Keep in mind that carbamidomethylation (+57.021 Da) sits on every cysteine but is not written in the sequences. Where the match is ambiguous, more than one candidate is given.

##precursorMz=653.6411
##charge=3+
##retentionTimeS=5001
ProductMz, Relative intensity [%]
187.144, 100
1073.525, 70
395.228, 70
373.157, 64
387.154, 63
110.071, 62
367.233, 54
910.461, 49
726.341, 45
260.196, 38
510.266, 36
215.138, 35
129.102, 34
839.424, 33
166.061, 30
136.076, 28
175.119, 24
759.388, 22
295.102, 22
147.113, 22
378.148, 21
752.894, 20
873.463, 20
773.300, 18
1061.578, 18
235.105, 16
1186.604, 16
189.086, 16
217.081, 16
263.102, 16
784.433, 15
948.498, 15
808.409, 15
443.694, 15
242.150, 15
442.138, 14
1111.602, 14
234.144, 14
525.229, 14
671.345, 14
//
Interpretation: [Formyl]-HEM[Oxidation]PPHIYAITDTAYR
P(correct): 80%
Other contenders: other [20%]
Precursor neutral mass: 1957.901 Da
Fragment assignments: 187.144 (IT-CO internal) | 1073.525 (y9) | 387.154 (b6(2+)) | 110.071 (imm H) | 910.461 (y8) | 726.341 (y6) | 510.266 (y4) | 215.138 (IT internal) | 839.424 (y7) | 166.061 (b1) | 136.076 (imm Y) | 175.119 (y1) | 759.388 (y13(2+)) | 295.102 (b2) | 378.148 (b6-H2O(2+)) | 773.300 (b6) | 235.105 (YA internal) | 1186.604 (y10) | 189.086 (TD-CO internal) | 217.081 (TD internal) | 443.694 (b7(2+)) | 442.138 (b3) | 525.229 (b8(2+))

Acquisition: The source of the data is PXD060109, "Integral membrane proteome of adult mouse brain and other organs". Sampled organism(s): Mus musculus. Sample conditions: genotype: wild type; material: spleen; extract: integral membrane fraction (carbonate-extracted); time: adult. Digestion protease: trypsin.